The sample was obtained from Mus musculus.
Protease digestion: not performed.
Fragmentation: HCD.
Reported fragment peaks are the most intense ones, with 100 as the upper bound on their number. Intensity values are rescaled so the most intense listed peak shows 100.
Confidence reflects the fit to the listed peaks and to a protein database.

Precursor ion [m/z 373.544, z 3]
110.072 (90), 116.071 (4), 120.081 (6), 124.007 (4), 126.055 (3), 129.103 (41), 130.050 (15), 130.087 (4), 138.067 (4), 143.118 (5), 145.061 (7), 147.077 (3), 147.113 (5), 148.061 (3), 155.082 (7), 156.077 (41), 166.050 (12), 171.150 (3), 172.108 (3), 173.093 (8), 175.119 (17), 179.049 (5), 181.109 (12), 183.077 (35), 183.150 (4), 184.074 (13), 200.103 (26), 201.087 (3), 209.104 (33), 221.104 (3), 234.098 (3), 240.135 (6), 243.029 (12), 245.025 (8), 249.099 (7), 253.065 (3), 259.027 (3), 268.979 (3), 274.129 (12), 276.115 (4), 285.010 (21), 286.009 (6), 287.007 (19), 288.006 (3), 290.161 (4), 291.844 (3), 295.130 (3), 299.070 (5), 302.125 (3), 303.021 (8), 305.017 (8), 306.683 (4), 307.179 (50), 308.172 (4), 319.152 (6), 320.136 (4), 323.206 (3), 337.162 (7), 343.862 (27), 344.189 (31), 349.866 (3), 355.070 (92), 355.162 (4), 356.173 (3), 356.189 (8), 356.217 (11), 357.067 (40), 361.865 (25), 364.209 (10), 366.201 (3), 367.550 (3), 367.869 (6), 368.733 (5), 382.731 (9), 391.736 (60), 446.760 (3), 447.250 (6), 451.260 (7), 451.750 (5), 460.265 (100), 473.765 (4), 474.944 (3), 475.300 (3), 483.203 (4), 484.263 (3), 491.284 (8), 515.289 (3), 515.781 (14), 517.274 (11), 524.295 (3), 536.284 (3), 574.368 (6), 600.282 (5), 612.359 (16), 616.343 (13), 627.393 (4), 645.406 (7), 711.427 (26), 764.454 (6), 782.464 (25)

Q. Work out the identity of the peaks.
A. 460.27: y8^2+ | 110.07: imm. H | 391.74: y7^2+ | 307.18: y8^3+ | 156.08: y1 | 183.08: b2-NH3 | 209.10: y2-H2O | 711.43: y6 | 200.10: b2 | 782.46: y7 | 612.36: y5 | 515.78: y9-NH3^2+ | 356.22: y6^2+ | 382.73: y7-H2O^2+ | 173.09: internal-TA | 337.16: b3 | 155.08: internal-TA-H2O | 451.26: y8-H2O^2+ | 367.87: prec-NH3^3+ | 764.45: y7-H2O | 319.15: b3-H2O | 451.75: y8-NH3^2+ | 320.14: b3-NH3 | 306.68: y5^2+ | 138.07: y1-H2O | 473.77: b9-NH3^2+ | 308.17: internal-HAV | 524.30: y9^2+ | 484.26: y4 | 446.76: b8^2+ | 172.11: a2 | 349.87: y9^3+ | 515.29: y9-H2O^2+

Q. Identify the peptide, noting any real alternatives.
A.
- AQHAVKRTAH	99%